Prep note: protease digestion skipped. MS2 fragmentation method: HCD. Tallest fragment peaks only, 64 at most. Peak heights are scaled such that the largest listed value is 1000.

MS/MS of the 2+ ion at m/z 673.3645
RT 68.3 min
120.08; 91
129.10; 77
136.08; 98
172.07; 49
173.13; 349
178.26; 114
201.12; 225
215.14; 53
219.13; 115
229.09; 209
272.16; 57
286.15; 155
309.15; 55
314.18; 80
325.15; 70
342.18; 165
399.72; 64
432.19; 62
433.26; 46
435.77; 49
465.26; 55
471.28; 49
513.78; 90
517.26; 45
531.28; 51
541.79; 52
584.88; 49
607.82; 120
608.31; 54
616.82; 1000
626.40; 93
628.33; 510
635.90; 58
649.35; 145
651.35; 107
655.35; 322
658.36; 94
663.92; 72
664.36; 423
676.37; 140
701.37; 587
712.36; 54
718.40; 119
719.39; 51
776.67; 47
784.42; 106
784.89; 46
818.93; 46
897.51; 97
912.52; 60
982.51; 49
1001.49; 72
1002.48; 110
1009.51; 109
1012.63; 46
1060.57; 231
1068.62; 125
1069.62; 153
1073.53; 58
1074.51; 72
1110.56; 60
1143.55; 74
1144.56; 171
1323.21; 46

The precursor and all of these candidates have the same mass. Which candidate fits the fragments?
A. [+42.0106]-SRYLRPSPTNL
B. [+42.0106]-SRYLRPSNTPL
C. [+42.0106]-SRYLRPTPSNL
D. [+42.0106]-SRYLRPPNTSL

D, sequence [+42.0106]-SRYLRPPNTSL. Matched b and y ion counts: 8 for A, 8 for B, 8 for C and 11 for D.

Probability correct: 99%
Peak assignments:
y_2 219.13
y_5 531.28
y_6 628.33
y_7 784.42
y_8 897.51
y_9 1060.57
b_2 286.15
b_5 718.40
b_7 912.52
b_8++ 513.78
b_10++ 607.82
y_2-H2O 201.12
b_3-NH3 432.19
b_5-NH3 701.37
b_6-NH3++ 399.72
b_8-NH3 1009.51
b_9-NH3 1110.56
prec-H2O++ 664.36
int. PPN 309.15
int. RPPN 465.26
imm(Y) 136.08